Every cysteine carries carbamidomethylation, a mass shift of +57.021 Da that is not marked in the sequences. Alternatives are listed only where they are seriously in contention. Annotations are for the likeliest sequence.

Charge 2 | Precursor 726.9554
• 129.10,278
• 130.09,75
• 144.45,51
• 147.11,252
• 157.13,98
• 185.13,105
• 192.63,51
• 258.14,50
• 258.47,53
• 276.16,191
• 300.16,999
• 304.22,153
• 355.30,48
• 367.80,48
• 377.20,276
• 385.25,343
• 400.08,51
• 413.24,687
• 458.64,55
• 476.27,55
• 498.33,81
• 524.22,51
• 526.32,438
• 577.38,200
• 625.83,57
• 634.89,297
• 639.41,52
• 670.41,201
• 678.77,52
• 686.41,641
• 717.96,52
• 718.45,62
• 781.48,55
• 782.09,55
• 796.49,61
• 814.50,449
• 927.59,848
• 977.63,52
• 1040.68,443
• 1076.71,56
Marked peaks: {"y(1)": 147.11, "y(2)": 276.16, "y(3)": 377.20, "y(4)": 476.27, "y(6)": 686.41, "y(7)": 814.50, "y(8)": 927.59, "y(9)": 1040.68, "y(10)^2+": 577.38, "y(11)^2+": 634.89, "y(12)^2+": 670.41, "b(2)": 185.13, "b(3)": 300.16, "b(4)": 413.24, "b(5)": 526.32, "b(6)": 639.41, "b(10)": 1076.71, "y(1)-H2O": 129.10, "y(1)-NH3": 130.09, "y(2)-H2O": 258.14, "y(7)-H2O": 796.49, "a(2)": 157.13, "a(4)": 385.25, "a(5)": 498.33, "parent-H2O^2+": 717.96, "parent-H2O^2+ iso1": 718.45}
Best candidate: LADLIIKPIVTEK [99%]
Mods: none | Precursor error: -0.0 ppm | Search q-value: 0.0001 | Measured neutral mass: 1451.896 Da | Residues whose order the peaks leave open: P8-I9

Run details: The analysed material came from Synechocystis sp. PCC 6803 substr. GT-I. Sample details: strain: PCC 6803 substrain GT-I; material: cells; medium: BG-11; setting: turbidostat photobioreactor, artificial day-night light regime, 7% CO2. The proteins were cleaved with trypsin. Spectra were acquired by HCD fragmentation; the instrument was Q Exactive HF.